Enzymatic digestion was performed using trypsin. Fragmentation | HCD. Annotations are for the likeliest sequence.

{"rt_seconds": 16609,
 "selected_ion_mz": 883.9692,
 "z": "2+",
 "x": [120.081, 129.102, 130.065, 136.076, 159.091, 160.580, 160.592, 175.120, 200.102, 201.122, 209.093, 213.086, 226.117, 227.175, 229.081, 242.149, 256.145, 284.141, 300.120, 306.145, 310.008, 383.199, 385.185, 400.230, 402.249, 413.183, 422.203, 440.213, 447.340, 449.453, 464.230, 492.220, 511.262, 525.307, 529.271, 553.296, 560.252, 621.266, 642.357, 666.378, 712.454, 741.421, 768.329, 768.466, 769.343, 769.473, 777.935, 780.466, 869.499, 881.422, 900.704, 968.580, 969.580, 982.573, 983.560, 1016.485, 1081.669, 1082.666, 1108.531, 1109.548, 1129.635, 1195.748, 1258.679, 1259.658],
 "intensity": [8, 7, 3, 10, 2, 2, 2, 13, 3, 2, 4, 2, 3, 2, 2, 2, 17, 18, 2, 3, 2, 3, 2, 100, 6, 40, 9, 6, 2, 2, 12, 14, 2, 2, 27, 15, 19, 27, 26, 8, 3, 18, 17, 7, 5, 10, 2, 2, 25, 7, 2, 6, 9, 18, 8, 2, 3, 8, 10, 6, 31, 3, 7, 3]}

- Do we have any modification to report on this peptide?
  No reportable modification.

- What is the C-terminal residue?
  Arginine [R].

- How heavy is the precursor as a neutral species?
  The value is 1765.924 Da, the product of (m/z − 1.00728) and 2.

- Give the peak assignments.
  175.120: y1, 400.230: y4, 529.271: y5, 642.357: y6, 741.421: y7, 869.499: y8, 982.573: y9, 1129.635: y10, 1258.679: y11, 226.117: b2, 383.199: y4-17, 511.262: y5-18, 209.093: b2-17, 306.145: b3-17, 492.220: b4-17, 621.266: b5-17, 768.329: b6-17, 881.422: b7-17, 1108.531: b9-17, 242.149: internal LQ, 256.145: internal PW-28, 284.141: internal PW, 413.183: internal PWE, 560.252: internal PWEF, 120.081: immonium F, 159.091: immonium W

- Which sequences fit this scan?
  QPPWEFLQVLEPGAR
Est. probability: 99%